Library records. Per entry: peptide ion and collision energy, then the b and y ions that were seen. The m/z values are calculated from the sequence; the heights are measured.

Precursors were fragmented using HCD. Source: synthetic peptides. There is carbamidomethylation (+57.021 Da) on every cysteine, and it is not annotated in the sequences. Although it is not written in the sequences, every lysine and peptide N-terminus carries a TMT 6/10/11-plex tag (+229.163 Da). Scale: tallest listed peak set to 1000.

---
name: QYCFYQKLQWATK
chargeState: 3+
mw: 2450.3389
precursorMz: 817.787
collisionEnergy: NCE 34
peaks:
  358.229: 400  # b1
  376.276: 1000  # y1
  477.323: 400  # y2
  548.361: 400  # y3
  734.440: 400  # y4
  738.889: 600  # b7++
  795.431: 600  # b8++
  859.460: 600  # b9++
  862.498: 200  # y5
  1047.566: 400  # y12++

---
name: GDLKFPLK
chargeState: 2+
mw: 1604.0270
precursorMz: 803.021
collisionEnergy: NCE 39
peaks:
  287.192: 60  # b1
  376.276: 660  # y1
  402.219: 690  # b2
  436.784: 80  # b4++
  489.360: 80  # y2
  510.318: 140  # b5++
  515.303: 150  # b3
  545.873: 80  # y5++
  558.845: 50  # b6++
  586.413: 1000  # y3
  602.415: 550  # y6++
  615.387: 60  # b7++
  659.929: 60  # y7++
  733.481: 390  # y4
  872.561: 700  # b4
  1019.629: 420  # b5
  1090.739: 50  # y5
  1116.682: 30  # b6
  1203.823: 120  # y6
  1229.766: 70  # b7

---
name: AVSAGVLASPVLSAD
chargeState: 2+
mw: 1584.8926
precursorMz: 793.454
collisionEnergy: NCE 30
peaks:
  134.045: 20  # y1
  205.082: 110  # y2
  292.114: 90  # y3
  301.207: 20  # b1
  400.276: 90  # b2
  405.198: 140  # y4
  487.308: 50  # b3
  558.345: 70  # b4
  601.319: 230  # y6
  615.366: 160  # b5
  688.351: 70  # y7
  714.435: 660  # b6
  827.519: 490  # b7
  898.556: 700  # b8
  985.588: 1000  # b9
  1082.641: 10  # b10
  1181.709: 160  # b11
  1294.793: 40  # b12

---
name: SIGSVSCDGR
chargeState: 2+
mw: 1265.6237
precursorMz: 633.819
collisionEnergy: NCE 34
peaks:
  175.119: 90  # y1
  232.140: 1000  # y2
  317.202: 190  # b1
  347.167: 20  # y3
  430.286: 110  # b2
  487.308: 60  # b3
  507.198: 10  # y4
  574.340: 120  # b4
  594.230: 40  # y5
  673.408: 170  # b5
  693.298: 20  # y6
  760.440: 100  # b6
  780.331: 30  # y7
  837.352: 150  # y8
  920.471: 50  # b7
  950.436: 100  # y9
  1035.498: 510  # b8
  1092.519: 70  # b9

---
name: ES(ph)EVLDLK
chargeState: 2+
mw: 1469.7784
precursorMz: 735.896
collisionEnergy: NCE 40
peaks:
  359.213: 430  # b1
  376.276: 590  # y1
  489.360: 1000  # y2
  526.211: 40  # b2
  604.387: 250  # y3
  655.254: 30  # b3
  717.471: 200  # y4
  754.322: 70  # b4
  816.539: 90  # y5
  945.582: 80  # y6
  982.433: 40  # b6

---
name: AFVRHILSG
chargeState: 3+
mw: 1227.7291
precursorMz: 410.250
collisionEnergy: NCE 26
peaks:
  163.071: 240  # y2
  276.155: 20  # y3
  352.226: 80  # b4++
  420.756: 710  # b5++
  448.276: 10  # b2
  477.298: 1000  # b6++
  533.840: 490  # b7++
  577.356: 40  # b8++
  703.445: 50  # b4
  840.504: 20  # b5

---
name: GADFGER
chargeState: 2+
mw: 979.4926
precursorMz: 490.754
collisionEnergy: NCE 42
peaks:
  175.119: 850  # y1
  287.192: 100  # b1
  304.162: 20  # y2
  358.229: 150  # b2
  361.183: 60  # y3
  473.256: 980  # b3
  508.251: 1000  # y4
  620.324: 170  # b4
  623.278: 50  # y5
  677.346: 340  # b5
  694.315: 40  # y6

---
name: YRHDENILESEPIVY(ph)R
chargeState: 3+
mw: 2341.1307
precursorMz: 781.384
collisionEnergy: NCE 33
peaks:
  175.119: 190  # y1
  343.700: 50  # b3++
  364.181: 160  # y5++
  393.234: 20  # b1
  401.214: 510  # b4++
  418.149: 90  # y2
  465.735: 150  # b5++
  517.217: 130  # y3
  522.757: 450  # b6++
  549.335: 50  # b2
  579.299: 530  # b7++
  630.301: 80  # y4
  635.841: 480  # b8++
  700.362: 720  # b9++
  727.354: 1000  # y5
  743.878: 260  # b10++
  801.421: 40  # b4
  808.399: 850  # b11++
  856.396: 40  # y6
  856.926: 80  # b12++
  913.468: 140  # b13++
  943.428: 340  # y7
  963.002: 60  # b14++
  1044.506: 100  # b6
  1072.471: 180  # y8
  1084.517: 60  # b15++
  1157.590: 50  # b7
  1185.555: 190  # y9
  1270.674: 30  # b8
  1298.639: 20  # y10
  1399.717: 30  # b9
  1412.682: 50  # y11
  1541.725: 40  # y12
  1615.791: 40  # b11

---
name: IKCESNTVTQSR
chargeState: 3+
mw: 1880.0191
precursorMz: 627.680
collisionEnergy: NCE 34
peaks:
  175.119: 667  # y1
  343.254: 333  # b1
  495.296: 667  # b4++
  595.834: 667  # b6++
  646.358: 1000  # b7++
  695.892: 667  # b8++
  746.416: 333  # b9++
  769.893: 667  # y11++
  853.961: 333  # b11++
  892.448: 333  # y8

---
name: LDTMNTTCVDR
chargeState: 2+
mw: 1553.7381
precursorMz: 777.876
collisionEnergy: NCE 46
peaks:
  175.119: 1000  # y1
  290.146: 70  # y2
  343.254: 230  # b1
  389.214: 60  # y3
  458.281: 630  # b2
  549.245: 80  # y4
  559.329: 450  # b3
  650.293: 50  # y5
  690.369: 260  # b4
  751.340: 30  # y6
  804.412: 240  # b5
  865.383: 20  # y7
  905.460: 40  # b6
  996.424: 30  # y8
  1006.508: 20  # b7
  1097.471: 60  # y9
  1212.498: 30  # y10

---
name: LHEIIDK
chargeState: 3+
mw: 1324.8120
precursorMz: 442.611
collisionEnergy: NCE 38
peaks:
  240.660: 1000  # b2++
  305.182: 770  # b3++
  343.254: 860  # b1
  361.724: 60  # b4++
  376.276: 840  # y1
  480.313: 760  # b2
  491.303: 650  # y2
  604.387: 350  # y3
  609.356: 430  # b3
  717.471: 50  # y4
  722.440: 30  # b4